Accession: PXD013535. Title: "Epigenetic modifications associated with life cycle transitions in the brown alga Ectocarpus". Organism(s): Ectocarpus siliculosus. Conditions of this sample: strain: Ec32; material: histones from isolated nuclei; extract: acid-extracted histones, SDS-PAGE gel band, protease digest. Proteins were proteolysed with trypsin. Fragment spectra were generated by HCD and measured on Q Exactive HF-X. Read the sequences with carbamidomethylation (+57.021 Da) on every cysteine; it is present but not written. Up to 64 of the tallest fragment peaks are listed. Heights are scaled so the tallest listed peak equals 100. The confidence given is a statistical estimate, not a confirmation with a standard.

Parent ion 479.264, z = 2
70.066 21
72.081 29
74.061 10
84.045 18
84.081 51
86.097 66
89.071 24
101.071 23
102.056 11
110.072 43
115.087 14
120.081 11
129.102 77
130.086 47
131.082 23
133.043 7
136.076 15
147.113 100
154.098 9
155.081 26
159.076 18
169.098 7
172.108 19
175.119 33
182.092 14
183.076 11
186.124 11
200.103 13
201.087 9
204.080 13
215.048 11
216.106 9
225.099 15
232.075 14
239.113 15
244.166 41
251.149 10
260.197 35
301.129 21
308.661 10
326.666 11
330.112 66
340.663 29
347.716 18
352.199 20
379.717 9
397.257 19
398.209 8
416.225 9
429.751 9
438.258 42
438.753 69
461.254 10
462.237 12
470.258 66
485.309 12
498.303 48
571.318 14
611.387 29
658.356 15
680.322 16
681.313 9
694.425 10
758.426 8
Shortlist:
* QAM(ox)ITHIK [99%]
Elemental formula: C41H72N12O12S; Calculated mass: 956.5113 Da; Explained intensity: 59%; Bond coverage: 6 of 7; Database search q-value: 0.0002; Taxon: Ectocarpus siliculosus; Residues whose order the peaks leave open: Q1-A2
Peak identities:
70.066 21 ?
72.081 29 ?
74.061 10 Imm-T
84.045 18 Imm-Q-NH3
84.081 51 Imm-K-NH3
86.097 66 Imm-L/I
89.071 24 ?
101.071 23 a1
102.056 11 ?
110.072 43 Imm-H
115.087 14 ?
120.081 11 ?
129.102 77 y1-H2O
130.086 47 y1-NH3
131.082 23 ?
133.043 7 ?
136.076 15 ?
147.113 100 y1
154.098 9 ?
155.081 26 ?
159.076 18 ?
169.098 7 ?
172.108 19 a2
175.119 33 ?
182.092 14 b2-H2O
183.076 11 b2-NH3
186.124 11 ?
200.103 13 b2
201.087 9 ?
204.080 13 ?
215.048 11 ?
216.106 9 ?
225.099 15 ?
232.075 14 ?
239.113 15 int(TH)
244.166 41 ?
251.149 10 int(HI)
260.197 35 y2
301.129 21 ?
308.661 10 ?
326.666 11 ?
330.112 66 b3-NH3
340.663 29 b6-H2O 2+
347.716 18 y6-CH4SO 2+
352.199 20 int(ITH)
379.717 9 y6 2+
397.257 19 y3
398.209 8 ?
416.225 9 ?
429.751 9 ?
438.258 42 ?
438.753 69 ?
461.254 10 ?
462.237 12 ?
470.258 66 p-H2O 2+
485.309 12 ?
498.303 48 y4
571.318 14 ?
611.387 29 y5
658.356 15 ?
680.322 16 b6-H2O
681.313 9 ?
694.425 10 y6-CH4SO
758.426 8 y6